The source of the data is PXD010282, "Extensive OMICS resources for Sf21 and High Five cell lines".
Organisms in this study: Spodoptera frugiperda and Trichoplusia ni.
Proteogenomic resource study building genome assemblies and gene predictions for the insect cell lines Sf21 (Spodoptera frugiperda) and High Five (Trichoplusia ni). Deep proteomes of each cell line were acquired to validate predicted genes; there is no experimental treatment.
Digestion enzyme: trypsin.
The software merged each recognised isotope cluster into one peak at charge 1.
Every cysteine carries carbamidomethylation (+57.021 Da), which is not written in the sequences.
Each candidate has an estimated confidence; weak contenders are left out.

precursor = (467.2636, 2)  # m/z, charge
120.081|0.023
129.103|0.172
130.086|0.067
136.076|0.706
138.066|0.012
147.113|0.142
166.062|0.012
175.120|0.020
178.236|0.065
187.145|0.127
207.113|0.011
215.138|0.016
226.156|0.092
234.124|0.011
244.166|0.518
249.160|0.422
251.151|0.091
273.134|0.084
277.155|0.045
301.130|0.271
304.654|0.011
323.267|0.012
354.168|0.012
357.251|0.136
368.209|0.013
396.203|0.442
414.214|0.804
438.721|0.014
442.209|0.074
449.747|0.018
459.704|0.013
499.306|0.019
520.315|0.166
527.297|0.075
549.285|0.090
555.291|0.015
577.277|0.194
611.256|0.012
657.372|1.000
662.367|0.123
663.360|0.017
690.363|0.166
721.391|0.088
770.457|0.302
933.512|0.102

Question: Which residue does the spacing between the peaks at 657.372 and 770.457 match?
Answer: Between the peaks lies a gap of 113.085, matching leucine or isoleucine (L/I), for which the residue mass is 113.084.

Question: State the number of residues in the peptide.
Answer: A total of 7 residues.

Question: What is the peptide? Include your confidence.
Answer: YLHYLPK
Probability correct: 99%

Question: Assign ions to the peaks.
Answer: y1-H2O at 129.103 | y1-NH3 at 130.086 | immonium Y at 136.076 | y1 at 147.113 | y2-H2O at 226.156 | y2 at 244.166 | a2 at 249.160 | int(LH) at 251.151 | int(HY-CO) at 273.134 | b2 at 277.155 | int(HY) at 301.130 | y3 at 357.251 | b3-H2O at 396.203 | b3 at 414.214 | y4 at 520.315 | int(LHYL) at 527.297 | a4 at 549.285 | b4 at 577.277 | y5 at 657.372 | a5 at 662.367 | b5 at 690.363 | y6 at 770.457